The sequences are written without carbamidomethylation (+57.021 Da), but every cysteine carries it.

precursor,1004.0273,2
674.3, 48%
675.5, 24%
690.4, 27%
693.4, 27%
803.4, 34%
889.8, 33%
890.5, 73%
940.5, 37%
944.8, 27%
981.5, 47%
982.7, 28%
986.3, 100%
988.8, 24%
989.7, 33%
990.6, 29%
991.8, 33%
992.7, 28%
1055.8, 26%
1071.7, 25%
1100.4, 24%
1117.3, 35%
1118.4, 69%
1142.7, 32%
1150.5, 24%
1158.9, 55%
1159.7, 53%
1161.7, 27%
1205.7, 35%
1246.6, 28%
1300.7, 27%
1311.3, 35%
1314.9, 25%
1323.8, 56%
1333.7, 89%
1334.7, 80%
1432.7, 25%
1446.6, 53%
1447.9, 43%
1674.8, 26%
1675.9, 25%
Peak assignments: 690.4 [y6], 803.4 [y7 +L], 890.5 [y8 +S], 1246.6 [y11 +QDL], 1333.7 [y12 +S], 1446.6 [y13 +L], 674.3 [b6], 1674.8 [b15], 1100.4 [b10-NH3], 1300.7 [b12-NH3], 675.5 [b6 isotope], 1334.7 [y12 isotope], 1675.9 [b15 isotope]
Suggested sequence: DLQGFLSQDLSLMLLDAK
Est. probability: 90%
Modifications: none
Calculated mass: 2006.0394 Da
Precursor mass error: +0.3 ppm
Share of listed intensity explained: 36%
Neutral mass: 2006.040 Da
Order not shown by the fragments: D1-F5, Q8-L10, M13-L15, D16-K18

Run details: This one is from Magallana gigas. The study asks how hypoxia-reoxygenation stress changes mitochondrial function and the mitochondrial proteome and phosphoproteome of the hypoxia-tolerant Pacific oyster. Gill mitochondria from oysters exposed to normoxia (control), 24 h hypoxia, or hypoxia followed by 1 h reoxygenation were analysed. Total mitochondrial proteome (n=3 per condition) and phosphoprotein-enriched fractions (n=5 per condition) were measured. Sample conditions: material: gill mitochondria; extract: phosphoprotein-enriched mitochondrial proteins. Cleavage enzyme: trypsin. Fragmentation: CID. Fragment masses are of low resolution, good to about 0.5 m/z.